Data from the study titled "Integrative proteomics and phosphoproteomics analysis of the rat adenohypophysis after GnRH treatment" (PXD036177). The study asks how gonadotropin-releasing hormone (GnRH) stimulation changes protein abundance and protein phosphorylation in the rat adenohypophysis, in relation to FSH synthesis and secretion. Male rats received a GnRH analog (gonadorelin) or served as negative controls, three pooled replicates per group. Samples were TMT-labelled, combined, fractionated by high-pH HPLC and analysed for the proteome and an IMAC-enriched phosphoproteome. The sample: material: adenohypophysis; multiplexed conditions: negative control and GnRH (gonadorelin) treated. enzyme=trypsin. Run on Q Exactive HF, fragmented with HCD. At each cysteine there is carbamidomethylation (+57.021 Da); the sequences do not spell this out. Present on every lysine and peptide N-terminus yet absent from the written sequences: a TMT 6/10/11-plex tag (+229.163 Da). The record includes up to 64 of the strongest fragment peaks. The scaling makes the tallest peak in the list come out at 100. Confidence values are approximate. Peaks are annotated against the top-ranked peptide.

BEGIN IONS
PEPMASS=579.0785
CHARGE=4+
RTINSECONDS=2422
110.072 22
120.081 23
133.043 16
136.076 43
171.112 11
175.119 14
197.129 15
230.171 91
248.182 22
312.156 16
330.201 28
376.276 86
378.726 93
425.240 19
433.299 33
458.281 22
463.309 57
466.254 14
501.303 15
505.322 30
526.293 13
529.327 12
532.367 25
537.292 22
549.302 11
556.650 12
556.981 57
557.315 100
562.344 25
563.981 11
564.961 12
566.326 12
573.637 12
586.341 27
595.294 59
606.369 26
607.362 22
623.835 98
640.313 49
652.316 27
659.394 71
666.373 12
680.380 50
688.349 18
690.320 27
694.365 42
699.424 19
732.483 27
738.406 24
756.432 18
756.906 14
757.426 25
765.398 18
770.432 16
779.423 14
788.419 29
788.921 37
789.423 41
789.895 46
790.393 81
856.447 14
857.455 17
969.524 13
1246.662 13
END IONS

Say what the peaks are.
y1 376.276, y2 505.322, y3 562.344, y4 659.394, y4 2+ 330.201, y5 756.432, y5 2+ 378.726, b2 501.303, b8 2+ 566.326, b9 1246.662, b9 2+ 623.835, b10 2+ 680.380, b12 2+ 779.423, b16 2+ 969.524, b8-H2O 2+ 557.315, b12-H2O 2+ 770.432, Y immonium 136.076, cleaved tag 230.171

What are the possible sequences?
RDPGVITYDLPTPPGEK (prob. 0.99)

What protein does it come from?
Valine--tRNA ligase (Vars1, Q04462), residues 273 to 289; number of other genes with the same peptide: 1.

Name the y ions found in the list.
y1, y2, y3, y4 and y5.

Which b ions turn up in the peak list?
b2, b8, b9, b10, b12 and b16.